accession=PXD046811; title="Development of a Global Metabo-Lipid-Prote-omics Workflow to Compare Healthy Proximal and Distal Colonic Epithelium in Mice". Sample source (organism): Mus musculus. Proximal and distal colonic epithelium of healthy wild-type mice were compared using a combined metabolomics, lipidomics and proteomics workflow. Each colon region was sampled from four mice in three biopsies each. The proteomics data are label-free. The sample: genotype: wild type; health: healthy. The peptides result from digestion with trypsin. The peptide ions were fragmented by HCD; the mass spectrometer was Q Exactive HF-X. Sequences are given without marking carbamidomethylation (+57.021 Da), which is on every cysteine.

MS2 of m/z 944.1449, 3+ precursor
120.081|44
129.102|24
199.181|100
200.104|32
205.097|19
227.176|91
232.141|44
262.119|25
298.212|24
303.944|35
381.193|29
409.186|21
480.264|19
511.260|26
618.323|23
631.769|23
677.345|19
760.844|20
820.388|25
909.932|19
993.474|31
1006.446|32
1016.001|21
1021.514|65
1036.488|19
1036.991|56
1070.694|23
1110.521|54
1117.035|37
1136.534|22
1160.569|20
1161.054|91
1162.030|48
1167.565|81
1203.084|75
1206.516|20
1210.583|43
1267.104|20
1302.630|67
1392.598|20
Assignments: 618.323 -> y(5), 820.388 -> y(7), 1006.446 -> y(9), 1206.516 -> y(11), 1392.598 -> y(13), 760.844 -> y(14)++, 909.932 -> y(17)++, 1016.001 -> y(19)++, 1117.035 -> y(21)++, 1167.565 -> y(22)++, 1203.084 -> y(23)++, 1267.104 -> y(24)++, 1302.630 -> y(25)++, 227.176 -> b(2), 298.212 -> b(3), 199.181 -> a(2), 200.104 -> int(AQ)
Putative peptide: ILAQATSDLVNAIKADAEGESDLENSR
Certainty: confident
Other contenders: none
PTMs: none | Formula: C117H196N34O47 | Theoretical neutral mass: 2829.3992 Da | Precursor error: +4.8 ppm | Share of listed intensity explained: 47% | Bond coverage: 13 of 26 | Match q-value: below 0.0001 | Protein: Talin-1 (Tln1, P26039) | Protein positions: 828-854 | Species: Mus musculus | Observed mass: 2829.413 Da